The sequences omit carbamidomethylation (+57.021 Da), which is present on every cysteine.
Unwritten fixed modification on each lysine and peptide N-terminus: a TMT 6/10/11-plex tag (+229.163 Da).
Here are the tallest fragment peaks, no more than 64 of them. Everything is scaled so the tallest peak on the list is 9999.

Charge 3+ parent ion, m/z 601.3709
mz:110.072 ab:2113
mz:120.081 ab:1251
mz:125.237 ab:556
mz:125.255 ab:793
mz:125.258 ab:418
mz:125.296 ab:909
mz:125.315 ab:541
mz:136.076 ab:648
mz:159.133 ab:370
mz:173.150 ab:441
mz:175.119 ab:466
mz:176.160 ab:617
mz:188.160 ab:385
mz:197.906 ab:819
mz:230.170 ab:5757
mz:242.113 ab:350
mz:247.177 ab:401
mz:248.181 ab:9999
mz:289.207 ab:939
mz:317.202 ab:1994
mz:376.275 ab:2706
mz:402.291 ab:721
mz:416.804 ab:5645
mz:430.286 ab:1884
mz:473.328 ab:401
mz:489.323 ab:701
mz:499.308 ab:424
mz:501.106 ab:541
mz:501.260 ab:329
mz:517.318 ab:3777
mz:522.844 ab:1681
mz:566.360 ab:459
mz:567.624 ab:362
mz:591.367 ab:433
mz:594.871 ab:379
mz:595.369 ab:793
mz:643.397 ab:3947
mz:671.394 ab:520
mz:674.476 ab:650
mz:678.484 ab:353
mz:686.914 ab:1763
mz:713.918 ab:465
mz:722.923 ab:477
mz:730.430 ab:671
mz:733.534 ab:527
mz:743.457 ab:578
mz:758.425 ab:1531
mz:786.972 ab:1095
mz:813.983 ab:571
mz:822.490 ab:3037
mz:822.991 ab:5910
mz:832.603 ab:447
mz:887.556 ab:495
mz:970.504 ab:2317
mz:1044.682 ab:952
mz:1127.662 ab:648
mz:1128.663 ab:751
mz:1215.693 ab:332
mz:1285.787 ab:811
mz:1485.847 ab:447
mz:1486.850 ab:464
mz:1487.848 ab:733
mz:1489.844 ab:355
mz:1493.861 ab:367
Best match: SLSPGSPDVKK (confidence 0.99)
Modifications: only the fixed ones
Calculated mass: 1801.0918 Da
Mass error: -0.5 ppm
Explained intensity: 52%
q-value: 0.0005
Protein: Hemoglobin subunit alpha-1 (hba1, P84609)
Observed mass: 1801.091 Da
Order not fixed by the main ion series: P7-D8
Peak annotations: {"230.170": "whole tag", "416.804": "y3++", "643.397": "y8++", "517.318": "b3", "376.275": "y1", "970.504": "b8", "317.202": "b1", "430.286": "b2", "686.914": "y9++", "522.844": "y5++", "758.425": "b6", "1044.682": "y5", "289.207": "a1", "1285.787": "y8", "595.369": "prec-H2O+++", "402.291": "a2", "489.323": "a3", "730.430": "a6", "743.457": "y10++", "733.534": "y2", "671.394": "b5", "713.918": "b10++", "566.360": "y6++", "832.603": "y3", "499.308": "b3-H2O", "594.871": "y7++", "242.113": "int(SPG)"}

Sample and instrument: The sample was taken from Gadus morhua. Sample details: material: liver. Proteolytic enzyme: trypsin. These are HCD spectra acquired on Q Exactive.